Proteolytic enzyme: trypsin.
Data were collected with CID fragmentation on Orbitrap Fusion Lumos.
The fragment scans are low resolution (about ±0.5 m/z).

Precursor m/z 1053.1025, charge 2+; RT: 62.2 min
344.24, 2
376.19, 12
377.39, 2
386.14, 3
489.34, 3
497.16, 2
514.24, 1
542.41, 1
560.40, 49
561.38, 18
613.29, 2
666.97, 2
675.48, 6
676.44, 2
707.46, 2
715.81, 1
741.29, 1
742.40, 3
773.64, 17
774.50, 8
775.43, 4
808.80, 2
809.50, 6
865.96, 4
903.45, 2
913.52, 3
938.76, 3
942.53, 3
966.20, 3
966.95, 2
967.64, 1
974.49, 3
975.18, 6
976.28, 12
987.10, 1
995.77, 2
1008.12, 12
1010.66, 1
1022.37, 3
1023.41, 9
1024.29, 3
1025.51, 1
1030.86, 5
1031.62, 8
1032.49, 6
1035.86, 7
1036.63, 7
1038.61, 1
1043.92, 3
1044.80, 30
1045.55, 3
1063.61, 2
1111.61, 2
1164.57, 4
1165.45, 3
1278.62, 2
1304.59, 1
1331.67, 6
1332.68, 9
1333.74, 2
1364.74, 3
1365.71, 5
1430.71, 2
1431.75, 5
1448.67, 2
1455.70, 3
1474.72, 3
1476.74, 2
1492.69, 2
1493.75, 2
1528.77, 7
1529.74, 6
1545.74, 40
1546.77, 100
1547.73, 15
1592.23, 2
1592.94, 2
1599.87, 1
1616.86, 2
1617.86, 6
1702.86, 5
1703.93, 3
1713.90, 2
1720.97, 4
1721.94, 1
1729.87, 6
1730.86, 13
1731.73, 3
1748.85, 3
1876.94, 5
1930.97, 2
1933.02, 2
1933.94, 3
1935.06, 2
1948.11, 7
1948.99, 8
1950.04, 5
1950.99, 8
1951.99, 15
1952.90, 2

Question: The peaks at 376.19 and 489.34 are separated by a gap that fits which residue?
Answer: The difference is 113.15, which corresponds to leucine or isoleucine (L/I), residue mass 113.08.

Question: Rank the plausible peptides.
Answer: (+229.16)-RQVQSLTC(+57.02)EVDALK(+229.16) [0.99]

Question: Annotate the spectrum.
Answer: y1 at 376.19, b1 at 386.14, y2 at 489.34, y3-H2O at 542.41, y3 at 560.40, y3 isotope at 561.38, y4 at 675.48, y4 isotope at 676.44, b11++ at 773.64, y5 at 774.50, y5 isotope at 775.43, y6 at 903.45, a6 at 913.52, precursor-NH3++ at 1044.80, y7-H2O at 1045.55, y8 at 1164.57, y8 isotope at 1165.45, b9 at 1331.67, y10 at 1364.74, b10 at 1430.71, y11-H2O at 1474.72, b11-NH3 at 1528.77, b11-NH3 isotope at 1529.74, b11 at 1545.74, b12 at 1616.86, y13-NH3 at 1702.86, y13-NH3 isotope at 1703.93, b13 at 1729.87

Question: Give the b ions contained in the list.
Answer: b1, b9, b10, b11, b12 and b13.